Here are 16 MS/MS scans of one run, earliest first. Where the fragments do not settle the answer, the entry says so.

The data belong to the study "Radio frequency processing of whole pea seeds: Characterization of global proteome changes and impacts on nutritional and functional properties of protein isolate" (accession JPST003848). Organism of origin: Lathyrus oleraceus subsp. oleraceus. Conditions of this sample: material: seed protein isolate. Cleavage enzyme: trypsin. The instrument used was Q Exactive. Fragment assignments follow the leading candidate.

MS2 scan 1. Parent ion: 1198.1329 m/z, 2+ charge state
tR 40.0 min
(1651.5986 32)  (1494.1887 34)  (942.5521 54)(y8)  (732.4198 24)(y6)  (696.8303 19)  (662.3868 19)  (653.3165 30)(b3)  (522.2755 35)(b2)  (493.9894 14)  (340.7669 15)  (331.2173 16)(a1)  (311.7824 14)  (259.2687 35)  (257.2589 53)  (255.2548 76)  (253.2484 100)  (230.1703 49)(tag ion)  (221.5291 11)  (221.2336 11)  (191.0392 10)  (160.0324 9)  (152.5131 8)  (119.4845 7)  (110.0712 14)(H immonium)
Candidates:
1. [+229.1629]-EYMTGPTHGIHPLANGGGK[+229.1629] (low)

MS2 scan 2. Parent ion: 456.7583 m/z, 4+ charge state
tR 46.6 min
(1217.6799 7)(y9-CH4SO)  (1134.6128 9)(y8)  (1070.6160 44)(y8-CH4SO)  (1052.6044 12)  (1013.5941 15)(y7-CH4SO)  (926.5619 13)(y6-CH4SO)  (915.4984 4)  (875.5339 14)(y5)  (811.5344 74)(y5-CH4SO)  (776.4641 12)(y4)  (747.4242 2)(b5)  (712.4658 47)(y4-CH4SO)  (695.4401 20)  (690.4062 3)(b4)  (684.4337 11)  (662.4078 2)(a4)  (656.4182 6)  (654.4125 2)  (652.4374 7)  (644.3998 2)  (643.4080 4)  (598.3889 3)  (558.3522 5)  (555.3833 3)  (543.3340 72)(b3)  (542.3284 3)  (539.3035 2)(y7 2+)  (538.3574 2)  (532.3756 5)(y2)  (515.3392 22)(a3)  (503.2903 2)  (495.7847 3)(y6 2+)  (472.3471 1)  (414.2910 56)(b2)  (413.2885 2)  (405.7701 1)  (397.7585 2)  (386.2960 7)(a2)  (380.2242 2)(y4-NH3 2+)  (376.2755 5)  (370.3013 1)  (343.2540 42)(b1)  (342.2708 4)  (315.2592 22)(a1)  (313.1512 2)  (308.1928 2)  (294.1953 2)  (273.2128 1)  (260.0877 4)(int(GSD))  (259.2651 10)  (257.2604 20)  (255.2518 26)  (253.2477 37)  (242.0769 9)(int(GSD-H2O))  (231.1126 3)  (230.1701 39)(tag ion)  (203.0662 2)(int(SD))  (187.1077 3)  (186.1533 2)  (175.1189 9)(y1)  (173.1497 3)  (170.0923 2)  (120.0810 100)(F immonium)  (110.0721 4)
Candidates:
1. [+229.1629]-IAEFGSDVPM[+15.9949]K[+229.1629]R (very high)
Mods: a TMT 6/10/11-plex tag on the N-terminus, oxidation on M10 and a TMT 6/10/11-plex tag on K11 | Precursor mass error: +1.3 ppm | Backbone bonds with an ion: 10 of 11 | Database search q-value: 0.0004

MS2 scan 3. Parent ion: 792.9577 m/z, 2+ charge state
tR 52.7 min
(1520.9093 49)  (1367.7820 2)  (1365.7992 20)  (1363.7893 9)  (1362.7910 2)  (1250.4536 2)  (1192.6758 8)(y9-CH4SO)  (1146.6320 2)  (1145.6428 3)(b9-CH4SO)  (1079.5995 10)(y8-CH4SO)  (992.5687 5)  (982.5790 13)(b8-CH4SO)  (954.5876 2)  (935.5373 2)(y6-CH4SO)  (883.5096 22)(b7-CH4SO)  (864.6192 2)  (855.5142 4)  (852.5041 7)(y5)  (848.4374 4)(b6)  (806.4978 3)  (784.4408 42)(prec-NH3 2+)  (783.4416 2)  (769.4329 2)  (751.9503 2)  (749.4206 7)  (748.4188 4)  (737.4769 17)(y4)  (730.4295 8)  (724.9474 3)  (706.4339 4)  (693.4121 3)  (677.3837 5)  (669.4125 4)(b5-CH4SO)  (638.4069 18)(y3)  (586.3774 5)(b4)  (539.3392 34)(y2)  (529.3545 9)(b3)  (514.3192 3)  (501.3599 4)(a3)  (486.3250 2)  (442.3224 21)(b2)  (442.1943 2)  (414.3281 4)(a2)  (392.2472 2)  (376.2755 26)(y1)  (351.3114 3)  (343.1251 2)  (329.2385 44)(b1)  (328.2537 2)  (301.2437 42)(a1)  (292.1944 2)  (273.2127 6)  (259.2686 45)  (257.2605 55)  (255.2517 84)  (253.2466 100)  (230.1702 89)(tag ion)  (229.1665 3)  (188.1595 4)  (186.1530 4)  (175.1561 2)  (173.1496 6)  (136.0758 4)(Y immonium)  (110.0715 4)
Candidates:
1. [+229.1629]-VLSGM[+15.9949]DVVYK[+229.1629] (very high)
Mods: a TMT 6/10/11-plex tag on the N-terminus, oxidation on M5 and a TMT 6/10/11-plex tag on K10 | Precursor mass error: +0.6 ppm | Backbone bonds with an ion: 9 of 9 | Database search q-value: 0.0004

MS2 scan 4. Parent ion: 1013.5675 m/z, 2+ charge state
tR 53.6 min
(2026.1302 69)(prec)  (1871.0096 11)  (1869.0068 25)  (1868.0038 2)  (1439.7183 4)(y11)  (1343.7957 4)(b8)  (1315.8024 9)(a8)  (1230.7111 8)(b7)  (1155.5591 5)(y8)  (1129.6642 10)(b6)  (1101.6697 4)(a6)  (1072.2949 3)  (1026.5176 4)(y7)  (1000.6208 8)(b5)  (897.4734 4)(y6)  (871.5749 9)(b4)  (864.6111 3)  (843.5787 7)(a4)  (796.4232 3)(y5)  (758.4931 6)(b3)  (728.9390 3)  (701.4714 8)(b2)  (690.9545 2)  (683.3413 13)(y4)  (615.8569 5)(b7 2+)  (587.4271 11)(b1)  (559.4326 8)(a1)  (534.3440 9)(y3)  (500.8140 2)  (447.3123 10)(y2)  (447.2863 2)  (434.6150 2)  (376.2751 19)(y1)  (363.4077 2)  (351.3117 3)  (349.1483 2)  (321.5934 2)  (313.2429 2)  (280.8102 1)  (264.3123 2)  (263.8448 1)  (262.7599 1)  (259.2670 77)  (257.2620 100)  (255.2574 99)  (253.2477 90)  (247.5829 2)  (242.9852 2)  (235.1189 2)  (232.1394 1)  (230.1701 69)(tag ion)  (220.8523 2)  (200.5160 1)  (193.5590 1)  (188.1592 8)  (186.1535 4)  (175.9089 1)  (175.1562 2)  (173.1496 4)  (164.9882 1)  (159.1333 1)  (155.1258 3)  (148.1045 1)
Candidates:
1. [+229.1629]-K[+229.1629]NGLEETIC[+45.9877]SAK[+229.1629] (high)

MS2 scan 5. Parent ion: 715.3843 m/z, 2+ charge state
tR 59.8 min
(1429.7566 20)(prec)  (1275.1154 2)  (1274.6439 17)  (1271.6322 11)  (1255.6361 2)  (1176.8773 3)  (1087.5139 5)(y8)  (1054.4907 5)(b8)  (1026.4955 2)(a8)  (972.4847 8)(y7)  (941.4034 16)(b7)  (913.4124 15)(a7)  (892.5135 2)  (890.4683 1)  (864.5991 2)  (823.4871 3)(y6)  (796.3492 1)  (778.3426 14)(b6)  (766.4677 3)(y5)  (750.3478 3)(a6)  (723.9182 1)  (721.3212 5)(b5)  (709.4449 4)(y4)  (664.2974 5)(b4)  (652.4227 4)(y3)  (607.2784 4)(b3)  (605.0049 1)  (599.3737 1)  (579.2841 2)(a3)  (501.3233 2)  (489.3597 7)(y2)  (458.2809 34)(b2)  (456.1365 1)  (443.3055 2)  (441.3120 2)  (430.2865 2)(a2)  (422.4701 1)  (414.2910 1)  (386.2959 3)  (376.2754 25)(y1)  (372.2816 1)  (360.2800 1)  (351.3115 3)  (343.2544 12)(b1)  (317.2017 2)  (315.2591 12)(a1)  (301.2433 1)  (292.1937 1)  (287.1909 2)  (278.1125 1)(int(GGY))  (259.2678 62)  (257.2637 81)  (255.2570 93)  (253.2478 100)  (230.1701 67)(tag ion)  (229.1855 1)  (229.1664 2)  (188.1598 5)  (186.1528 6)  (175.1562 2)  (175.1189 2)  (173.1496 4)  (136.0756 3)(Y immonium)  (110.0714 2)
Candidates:
1. [+229.1629]-LDC[+45.9877]GGGYLK[+229.1629] (high)

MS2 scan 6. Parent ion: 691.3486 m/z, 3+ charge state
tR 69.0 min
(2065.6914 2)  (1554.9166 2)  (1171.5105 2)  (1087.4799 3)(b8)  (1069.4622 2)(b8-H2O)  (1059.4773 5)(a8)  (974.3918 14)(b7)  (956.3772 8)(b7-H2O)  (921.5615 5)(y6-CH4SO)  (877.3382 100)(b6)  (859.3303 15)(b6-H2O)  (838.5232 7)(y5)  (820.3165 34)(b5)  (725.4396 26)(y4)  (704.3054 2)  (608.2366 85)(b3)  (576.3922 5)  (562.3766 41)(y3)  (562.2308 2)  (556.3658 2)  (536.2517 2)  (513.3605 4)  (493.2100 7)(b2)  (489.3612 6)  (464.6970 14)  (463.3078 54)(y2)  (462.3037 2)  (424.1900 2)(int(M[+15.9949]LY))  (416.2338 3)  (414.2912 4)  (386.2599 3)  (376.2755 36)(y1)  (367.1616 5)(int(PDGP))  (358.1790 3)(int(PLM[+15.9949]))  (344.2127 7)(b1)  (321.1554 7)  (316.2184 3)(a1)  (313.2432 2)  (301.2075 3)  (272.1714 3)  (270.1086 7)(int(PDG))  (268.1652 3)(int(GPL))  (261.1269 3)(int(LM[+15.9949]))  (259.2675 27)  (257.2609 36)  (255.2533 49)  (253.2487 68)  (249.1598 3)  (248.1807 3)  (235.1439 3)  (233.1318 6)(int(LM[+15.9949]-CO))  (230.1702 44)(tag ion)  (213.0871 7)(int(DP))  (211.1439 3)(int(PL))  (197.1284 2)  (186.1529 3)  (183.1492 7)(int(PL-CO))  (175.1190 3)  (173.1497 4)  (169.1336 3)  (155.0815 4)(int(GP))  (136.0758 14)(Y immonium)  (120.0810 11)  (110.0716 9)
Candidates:
1. [+229.1629]-NC[+45.9877]DPDGPLM[+15.9949]LYVSK[+229.1629] (high)

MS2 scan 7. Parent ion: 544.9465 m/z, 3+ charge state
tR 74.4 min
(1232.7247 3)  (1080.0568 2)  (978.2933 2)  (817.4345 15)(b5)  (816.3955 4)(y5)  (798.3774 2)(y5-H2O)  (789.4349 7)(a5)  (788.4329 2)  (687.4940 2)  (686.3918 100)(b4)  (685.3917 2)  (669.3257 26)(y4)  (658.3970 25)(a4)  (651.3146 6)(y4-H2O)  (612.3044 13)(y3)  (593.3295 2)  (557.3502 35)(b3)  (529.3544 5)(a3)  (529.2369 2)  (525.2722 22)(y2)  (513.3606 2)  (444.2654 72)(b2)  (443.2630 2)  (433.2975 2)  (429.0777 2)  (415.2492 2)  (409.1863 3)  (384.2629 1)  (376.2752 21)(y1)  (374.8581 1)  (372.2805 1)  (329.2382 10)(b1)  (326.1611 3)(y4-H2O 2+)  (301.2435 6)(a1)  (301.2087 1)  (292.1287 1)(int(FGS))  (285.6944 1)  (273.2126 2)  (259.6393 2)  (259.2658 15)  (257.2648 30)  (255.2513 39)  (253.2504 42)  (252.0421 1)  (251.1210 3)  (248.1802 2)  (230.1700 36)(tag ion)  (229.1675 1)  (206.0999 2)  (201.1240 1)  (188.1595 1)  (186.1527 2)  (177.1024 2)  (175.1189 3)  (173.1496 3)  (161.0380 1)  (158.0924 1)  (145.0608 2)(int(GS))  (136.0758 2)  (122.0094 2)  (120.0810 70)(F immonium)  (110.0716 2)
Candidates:
1. [+229.1629]-VDLEMFGSC[+45.9877]K[+229.1629] (high)

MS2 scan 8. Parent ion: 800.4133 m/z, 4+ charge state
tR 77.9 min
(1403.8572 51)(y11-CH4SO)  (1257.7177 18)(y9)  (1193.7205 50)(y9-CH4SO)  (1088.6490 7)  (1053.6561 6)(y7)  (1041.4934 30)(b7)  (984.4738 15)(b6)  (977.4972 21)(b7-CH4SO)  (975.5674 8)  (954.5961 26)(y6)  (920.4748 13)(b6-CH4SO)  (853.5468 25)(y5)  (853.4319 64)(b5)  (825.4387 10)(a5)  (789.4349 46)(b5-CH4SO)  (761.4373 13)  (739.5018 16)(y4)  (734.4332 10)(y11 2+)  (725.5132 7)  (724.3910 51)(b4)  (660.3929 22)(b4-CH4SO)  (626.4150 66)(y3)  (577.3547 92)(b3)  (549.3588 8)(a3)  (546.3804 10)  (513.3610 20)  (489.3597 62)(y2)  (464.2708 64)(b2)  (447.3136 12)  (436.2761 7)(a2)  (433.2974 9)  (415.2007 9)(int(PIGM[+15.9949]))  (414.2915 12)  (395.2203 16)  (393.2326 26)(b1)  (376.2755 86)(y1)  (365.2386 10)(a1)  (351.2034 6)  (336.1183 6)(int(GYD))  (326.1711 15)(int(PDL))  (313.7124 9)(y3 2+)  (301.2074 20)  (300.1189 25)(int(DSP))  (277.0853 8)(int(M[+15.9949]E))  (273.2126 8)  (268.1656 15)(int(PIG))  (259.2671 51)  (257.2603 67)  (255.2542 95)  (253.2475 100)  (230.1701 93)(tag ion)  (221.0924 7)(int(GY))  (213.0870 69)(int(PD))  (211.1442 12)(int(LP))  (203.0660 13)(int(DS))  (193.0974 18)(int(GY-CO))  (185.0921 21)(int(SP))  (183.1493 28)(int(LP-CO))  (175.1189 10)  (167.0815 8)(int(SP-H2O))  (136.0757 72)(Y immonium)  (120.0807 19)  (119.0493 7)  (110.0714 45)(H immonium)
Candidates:
1. [+229.1629]-YALM[+15.9949]EMGYDSPDLPIGM[+15.9949]VTNLHLK[+229.1629] (very high)
Mods: a TMT 6/10/11-plex tag on the N-terminus, oxidation on M4, oxidation on M17 and a TMT 6/10/11-plex tag on K24 | Precursor mass error: +0.8 ppm | Backbone bonds with an ion: 16 of 23 | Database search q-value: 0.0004

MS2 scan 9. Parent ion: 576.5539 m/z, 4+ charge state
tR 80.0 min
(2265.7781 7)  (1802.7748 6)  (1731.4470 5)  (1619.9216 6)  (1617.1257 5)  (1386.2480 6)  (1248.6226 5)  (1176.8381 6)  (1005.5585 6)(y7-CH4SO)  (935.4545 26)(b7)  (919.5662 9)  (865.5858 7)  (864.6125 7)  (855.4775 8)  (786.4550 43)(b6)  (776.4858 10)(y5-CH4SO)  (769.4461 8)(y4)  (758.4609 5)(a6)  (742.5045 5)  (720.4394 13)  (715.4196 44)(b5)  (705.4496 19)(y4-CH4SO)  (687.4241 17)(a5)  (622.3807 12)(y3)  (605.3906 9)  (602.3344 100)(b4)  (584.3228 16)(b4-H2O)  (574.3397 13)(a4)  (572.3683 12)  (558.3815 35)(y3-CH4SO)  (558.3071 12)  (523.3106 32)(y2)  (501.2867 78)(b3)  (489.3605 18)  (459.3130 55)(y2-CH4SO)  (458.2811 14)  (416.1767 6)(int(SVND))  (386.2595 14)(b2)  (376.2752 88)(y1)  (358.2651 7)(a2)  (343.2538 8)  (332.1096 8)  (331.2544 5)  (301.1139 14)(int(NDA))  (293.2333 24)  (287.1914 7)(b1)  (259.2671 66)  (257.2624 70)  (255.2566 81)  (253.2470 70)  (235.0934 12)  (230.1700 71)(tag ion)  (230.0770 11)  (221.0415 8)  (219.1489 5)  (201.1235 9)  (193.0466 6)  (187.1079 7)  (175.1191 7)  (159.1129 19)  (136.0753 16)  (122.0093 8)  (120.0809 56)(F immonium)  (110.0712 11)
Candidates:
1. [+229.1629]-GVDTIAC[+45.9877]ISVNDAFVM[+15.9949]K[+229.1629] (high)

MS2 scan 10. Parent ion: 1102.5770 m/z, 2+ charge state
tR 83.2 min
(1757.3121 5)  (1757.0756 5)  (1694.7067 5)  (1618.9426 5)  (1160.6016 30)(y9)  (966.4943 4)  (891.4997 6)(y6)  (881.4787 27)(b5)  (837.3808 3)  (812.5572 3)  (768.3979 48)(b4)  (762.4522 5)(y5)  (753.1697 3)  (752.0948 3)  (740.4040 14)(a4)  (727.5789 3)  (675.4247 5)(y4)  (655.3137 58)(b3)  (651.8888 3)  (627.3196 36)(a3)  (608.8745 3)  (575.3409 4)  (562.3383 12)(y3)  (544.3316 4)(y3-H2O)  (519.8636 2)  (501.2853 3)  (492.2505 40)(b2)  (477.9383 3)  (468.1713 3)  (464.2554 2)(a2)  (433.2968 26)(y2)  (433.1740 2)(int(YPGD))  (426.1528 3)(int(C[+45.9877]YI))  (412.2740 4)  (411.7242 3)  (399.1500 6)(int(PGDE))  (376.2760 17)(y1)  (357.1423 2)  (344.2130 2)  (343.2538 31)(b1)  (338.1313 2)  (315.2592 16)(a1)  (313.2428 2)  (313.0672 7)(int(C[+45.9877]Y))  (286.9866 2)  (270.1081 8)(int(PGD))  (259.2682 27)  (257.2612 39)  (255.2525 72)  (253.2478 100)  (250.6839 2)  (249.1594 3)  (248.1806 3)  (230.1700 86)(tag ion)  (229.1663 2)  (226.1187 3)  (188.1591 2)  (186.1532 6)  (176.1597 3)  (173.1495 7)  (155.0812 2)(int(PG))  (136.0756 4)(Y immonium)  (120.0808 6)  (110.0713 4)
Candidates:
1. [+229.1629]-IC[+45.9877]YILYPGDESIEGK[+229.1629] (high)

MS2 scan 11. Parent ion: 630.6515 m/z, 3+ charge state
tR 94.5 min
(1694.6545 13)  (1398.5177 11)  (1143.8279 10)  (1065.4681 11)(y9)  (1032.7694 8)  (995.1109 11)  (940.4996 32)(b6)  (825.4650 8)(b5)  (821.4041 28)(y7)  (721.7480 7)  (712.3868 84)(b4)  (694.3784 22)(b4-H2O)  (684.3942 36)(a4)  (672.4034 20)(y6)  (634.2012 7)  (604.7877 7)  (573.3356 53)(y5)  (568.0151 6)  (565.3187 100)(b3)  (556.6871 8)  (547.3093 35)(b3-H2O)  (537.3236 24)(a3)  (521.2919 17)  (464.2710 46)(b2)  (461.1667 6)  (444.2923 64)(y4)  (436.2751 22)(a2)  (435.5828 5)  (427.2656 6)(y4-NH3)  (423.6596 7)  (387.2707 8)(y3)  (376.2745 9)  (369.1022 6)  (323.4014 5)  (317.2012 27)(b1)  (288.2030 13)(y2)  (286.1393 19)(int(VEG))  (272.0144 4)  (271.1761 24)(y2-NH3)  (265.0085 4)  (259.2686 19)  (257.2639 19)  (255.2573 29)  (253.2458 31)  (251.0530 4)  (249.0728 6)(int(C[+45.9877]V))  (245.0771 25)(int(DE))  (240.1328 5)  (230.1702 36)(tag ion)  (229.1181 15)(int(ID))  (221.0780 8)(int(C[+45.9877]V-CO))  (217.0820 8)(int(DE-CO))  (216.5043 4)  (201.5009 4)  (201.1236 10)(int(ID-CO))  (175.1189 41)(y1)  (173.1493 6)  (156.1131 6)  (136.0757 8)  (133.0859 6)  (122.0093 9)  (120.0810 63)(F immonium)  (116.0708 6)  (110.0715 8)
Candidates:
1. [+229.1629]-SFTFIDEC[+45.9877]VEGVLR (high)

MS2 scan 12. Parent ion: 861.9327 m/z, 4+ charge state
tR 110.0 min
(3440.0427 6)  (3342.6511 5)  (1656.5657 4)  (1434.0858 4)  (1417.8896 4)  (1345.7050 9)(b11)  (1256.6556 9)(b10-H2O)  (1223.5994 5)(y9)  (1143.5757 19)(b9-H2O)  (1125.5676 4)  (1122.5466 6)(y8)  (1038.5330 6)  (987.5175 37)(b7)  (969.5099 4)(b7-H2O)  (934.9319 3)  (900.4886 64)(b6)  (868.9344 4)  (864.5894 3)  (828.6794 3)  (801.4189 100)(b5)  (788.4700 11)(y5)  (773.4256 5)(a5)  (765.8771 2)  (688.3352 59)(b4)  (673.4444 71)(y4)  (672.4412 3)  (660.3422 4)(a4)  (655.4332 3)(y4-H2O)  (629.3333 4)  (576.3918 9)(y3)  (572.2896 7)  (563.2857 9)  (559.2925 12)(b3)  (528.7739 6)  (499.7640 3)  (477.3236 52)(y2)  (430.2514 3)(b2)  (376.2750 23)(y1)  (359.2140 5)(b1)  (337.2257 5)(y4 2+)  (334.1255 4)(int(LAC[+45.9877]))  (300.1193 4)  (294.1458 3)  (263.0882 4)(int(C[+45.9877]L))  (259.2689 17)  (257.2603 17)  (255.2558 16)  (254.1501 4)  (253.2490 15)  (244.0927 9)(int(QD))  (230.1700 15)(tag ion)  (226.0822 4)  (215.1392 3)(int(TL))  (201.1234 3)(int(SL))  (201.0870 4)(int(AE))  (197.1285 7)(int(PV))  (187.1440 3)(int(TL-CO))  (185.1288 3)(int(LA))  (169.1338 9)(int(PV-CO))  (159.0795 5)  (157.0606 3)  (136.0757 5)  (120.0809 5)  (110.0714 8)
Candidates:
1. [+229.1629]-EAEELVSSSLAC[+45.9877]LAESTLLTGC[+45.9877]QDPVTK[+229.1629] (high)

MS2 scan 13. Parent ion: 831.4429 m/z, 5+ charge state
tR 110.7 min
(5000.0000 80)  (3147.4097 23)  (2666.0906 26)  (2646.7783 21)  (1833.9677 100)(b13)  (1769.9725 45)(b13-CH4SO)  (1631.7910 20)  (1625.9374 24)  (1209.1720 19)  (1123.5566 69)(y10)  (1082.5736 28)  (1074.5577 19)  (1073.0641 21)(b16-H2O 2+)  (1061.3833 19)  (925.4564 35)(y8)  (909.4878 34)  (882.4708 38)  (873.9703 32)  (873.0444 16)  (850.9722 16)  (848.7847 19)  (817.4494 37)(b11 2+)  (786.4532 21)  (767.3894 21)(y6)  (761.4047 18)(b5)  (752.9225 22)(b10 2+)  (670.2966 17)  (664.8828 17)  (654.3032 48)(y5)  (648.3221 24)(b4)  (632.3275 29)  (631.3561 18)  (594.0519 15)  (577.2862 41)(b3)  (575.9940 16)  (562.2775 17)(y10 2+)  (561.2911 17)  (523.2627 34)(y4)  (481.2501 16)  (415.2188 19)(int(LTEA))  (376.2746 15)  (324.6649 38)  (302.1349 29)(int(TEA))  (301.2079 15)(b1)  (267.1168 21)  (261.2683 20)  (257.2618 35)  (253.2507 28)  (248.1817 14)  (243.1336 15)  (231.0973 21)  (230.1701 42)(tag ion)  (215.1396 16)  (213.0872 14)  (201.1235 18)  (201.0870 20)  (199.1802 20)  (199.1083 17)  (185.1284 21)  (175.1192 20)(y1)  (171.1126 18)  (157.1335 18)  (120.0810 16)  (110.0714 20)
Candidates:
1. [+229.1629]-AM[+15.9949]EAISEGK[+229.1629]LEEAIESLTEAIILNPTSAIMYANR (high)
Mods: a TMT 6/10/11-plex tag on the N-terminus, oxidation on M2 and a TMT 6/10/11-plex tag on K9 | Precursor mass error: +1.0 ppm | Backbone bonds with an ion: 13 of 33 | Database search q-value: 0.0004

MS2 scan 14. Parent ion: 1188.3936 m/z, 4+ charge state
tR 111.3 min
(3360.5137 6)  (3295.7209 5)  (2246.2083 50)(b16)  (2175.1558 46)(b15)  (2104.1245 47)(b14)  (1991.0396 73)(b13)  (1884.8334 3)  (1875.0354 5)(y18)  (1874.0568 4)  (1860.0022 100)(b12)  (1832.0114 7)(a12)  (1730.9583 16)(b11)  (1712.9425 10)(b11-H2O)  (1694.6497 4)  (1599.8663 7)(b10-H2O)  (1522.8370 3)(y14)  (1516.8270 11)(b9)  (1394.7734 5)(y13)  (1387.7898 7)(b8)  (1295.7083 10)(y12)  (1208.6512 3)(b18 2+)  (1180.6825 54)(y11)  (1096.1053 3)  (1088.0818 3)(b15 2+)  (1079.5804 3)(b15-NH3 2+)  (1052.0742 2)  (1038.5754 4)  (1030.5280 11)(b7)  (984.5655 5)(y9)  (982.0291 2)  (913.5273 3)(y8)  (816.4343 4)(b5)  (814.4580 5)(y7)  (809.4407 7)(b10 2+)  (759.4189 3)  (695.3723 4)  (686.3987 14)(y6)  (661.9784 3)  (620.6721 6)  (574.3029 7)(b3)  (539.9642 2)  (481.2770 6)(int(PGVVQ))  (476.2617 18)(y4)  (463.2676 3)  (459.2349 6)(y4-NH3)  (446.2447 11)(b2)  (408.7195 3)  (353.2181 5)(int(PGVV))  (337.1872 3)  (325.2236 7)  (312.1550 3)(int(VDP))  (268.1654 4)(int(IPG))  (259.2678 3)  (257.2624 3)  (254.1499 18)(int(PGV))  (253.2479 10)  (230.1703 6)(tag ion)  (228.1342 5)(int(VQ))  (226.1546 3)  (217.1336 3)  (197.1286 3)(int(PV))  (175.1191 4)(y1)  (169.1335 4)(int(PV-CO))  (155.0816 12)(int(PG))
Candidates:
1. [+229.1629]-TDQIEVDK[+229.1629]ETLEMLAALGMSEIPGVVQVDPVAVQPIPFGR (very high)
Mods: a TMT 6/10/11-plex tag on the N-terminus and a TMT 6/10/11-plex tag on K8 | Precursor mass error: +1.6 ppm | Backbone bonds with an ion: 25 of 39 | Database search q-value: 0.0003

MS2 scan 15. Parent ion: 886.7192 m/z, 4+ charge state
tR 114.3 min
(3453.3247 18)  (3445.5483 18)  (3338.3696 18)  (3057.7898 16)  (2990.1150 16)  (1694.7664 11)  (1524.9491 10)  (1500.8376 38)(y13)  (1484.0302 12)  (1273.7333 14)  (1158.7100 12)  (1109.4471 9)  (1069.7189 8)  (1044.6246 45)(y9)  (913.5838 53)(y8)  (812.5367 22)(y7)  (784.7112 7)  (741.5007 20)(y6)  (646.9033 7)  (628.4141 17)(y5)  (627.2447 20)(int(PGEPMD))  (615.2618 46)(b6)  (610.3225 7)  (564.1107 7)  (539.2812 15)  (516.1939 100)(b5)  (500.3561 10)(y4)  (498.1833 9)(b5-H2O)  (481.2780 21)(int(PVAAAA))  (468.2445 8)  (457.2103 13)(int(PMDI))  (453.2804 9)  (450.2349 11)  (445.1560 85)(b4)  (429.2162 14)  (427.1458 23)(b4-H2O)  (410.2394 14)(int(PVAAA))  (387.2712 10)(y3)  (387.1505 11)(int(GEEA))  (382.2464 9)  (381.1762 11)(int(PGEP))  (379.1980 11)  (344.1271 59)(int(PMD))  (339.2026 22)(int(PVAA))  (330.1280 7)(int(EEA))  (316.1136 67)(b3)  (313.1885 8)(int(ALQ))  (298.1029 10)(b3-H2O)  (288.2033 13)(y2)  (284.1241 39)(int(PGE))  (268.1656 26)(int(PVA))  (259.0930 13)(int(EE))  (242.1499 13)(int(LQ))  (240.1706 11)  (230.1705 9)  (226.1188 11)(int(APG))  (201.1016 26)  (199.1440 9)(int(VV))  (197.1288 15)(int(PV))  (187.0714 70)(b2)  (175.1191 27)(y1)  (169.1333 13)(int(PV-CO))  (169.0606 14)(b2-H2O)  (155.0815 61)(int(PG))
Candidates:
1. [+42.0106]-SGEEAVVVAEPVAAAAPGIPGEPMDIMTALQLVLR (high)
Mods: acetylation on the N-terminus | Precursor mass error: +3.2 ppm | Backbone bonds with an ion: 15 of 34 | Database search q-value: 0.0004

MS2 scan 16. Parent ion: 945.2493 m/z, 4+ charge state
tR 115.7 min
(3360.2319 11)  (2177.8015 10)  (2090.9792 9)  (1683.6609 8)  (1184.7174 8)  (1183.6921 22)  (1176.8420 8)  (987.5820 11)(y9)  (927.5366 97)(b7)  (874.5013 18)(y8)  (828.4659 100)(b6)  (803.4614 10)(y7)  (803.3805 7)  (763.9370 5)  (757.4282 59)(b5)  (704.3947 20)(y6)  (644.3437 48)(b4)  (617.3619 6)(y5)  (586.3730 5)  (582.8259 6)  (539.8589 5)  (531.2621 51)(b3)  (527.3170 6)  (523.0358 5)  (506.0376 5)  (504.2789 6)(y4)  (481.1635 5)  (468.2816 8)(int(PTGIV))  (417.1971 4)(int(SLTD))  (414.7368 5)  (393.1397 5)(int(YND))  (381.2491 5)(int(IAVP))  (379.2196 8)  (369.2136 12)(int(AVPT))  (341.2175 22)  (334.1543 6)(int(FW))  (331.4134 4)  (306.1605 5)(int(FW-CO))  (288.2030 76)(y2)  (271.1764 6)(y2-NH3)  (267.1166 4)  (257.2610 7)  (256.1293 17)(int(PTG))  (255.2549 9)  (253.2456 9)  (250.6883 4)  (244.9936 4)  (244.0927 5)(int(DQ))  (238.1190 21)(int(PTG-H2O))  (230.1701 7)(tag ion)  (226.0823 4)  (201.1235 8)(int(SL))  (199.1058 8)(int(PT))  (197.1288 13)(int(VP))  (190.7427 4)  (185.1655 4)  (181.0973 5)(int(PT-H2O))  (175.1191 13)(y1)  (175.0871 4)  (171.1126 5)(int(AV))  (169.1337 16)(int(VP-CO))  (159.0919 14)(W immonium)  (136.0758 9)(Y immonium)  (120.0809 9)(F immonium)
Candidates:
1. [+229.1629]-EGDIIAVPTGIVFWMYNDQDTPVIAVSLTDIR (high)
Mods: a TMT 6/10/11-plex tag on the N-terminus | Precursor mass error: +3.8 ppm | Backbone bonds with an ion: 13 of 31 | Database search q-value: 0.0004